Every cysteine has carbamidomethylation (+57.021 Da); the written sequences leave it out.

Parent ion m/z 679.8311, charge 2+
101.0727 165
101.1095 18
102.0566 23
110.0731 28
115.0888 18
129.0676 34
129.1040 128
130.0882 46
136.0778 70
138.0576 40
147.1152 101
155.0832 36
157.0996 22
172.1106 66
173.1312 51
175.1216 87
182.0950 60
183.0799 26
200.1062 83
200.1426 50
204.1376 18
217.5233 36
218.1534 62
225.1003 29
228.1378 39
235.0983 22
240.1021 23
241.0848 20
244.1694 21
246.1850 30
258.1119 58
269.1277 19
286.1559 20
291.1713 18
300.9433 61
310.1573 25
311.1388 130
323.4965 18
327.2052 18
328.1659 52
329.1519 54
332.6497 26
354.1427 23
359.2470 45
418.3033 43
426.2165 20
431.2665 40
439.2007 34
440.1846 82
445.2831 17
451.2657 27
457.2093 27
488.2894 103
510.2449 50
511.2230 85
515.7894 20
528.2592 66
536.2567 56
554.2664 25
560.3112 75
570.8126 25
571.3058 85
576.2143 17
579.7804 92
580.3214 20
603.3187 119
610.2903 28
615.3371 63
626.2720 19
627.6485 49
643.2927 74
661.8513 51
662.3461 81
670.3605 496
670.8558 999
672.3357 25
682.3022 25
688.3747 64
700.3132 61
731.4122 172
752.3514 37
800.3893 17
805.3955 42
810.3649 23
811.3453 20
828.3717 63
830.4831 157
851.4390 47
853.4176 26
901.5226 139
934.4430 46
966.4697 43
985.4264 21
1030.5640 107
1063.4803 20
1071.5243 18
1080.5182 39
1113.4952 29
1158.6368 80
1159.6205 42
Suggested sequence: SISHEACEAQVK, fairly confident
Modified residues: only the fixed ones | Calculated monoisotopic mass: 1357.6296 Da | Error: +13.3 ppm | Intensity explained: 13% | From protein: M20/M25/M40 family metallo-hydrolase (RAK27_08120, A0AAW9K5U7) | Order not fixed by the main ion series: S1-S3, A6-E8
Annotation: [(147.1152, "y1"), (246.1850, "y2"), (445.2831, "y4"), (805.3955, "y7"), (934.4430, "y8"), (536.2567, "y9^2"), (554.2664, "b5"), (985.4264, "b9"), (129.1040, "y1-H2O"), (130.0882, "y1-NH3"), (173.1312, "a2"), (101.0727, "Q immonium"), (101.1095, "K immonium"), (102.0566, "E immonium"), (110.0731, "H immonium")]
Probably co-isolated: QAQEAVKDEAIR, charge 2, m/z 679.37; its peaks: y1 175.1216, b2 200.1062, b3 328.1659, y3 359.2470, b4 457.2093, y4 488.2894, y5 603.3187, y6 731.4122, y7 830.4831, y8 901.5226, y9 1030.5640, y10 1158.6368

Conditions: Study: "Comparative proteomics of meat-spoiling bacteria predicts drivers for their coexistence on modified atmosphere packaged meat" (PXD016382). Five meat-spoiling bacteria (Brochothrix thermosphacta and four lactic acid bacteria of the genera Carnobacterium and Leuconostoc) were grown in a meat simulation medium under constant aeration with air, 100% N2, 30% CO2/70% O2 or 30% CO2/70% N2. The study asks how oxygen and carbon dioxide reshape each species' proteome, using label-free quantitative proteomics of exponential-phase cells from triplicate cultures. Sample conditions: material: bacterial cells; medium: meat simulation medium; time: exponential growth phase. Proteolytic enzyme: trypsin. Acquisition details: instrument Q Exactive HF-X, fragmentation HCD.